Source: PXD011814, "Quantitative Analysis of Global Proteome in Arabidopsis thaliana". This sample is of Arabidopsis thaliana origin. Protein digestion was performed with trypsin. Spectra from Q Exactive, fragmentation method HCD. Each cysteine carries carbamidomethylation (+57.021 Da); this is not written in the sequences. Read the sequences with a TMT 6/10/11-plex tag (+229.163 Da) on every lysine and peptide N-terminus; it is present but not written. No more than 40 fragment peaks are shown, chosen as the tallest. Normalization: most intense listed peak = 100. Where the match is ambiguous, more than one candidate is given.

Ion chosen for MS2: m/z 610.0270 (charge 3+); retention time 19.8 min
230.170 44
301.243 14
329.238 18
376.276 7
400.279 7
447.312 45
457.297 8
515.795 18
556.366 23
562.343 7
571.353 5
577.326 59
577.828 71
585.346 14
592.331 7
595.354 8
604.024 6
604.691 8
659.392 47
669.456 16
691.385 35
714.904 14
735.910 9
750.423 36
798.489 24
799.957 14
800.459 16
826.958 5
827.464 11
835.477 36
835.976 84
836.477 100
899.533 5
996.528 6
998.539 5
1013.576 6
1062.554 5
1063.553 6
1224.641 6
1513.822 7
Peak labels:
mz,ion
659.392,y4+
447.312,y2+
230.170,tag ion
750.423,y12++
691.385,b11++
798.489,b6+
556.366,b4+
329.238,b1+
515.795,y7++
669.456,b5+
301.243,a1+
585.346,b9++
714.904,y11++
457.297,b3+
400.279,b2+
376.276,y1+
562.343,y3+
1013.576,b8+
604.024,parent-H2O+++
899.533,b7+
ID: VAGVLETNRPDAK (confident, 99%)
Modified residues: only the fixed ones | Chemical formula: C74[13C]8H140N20[15N]2O24 | Calculated monoisotopic mass: 1827.0620 Da | Error: -1.5 ppm | Cleavages seen: 12 of 12 | Observed mass: 1827.059 Da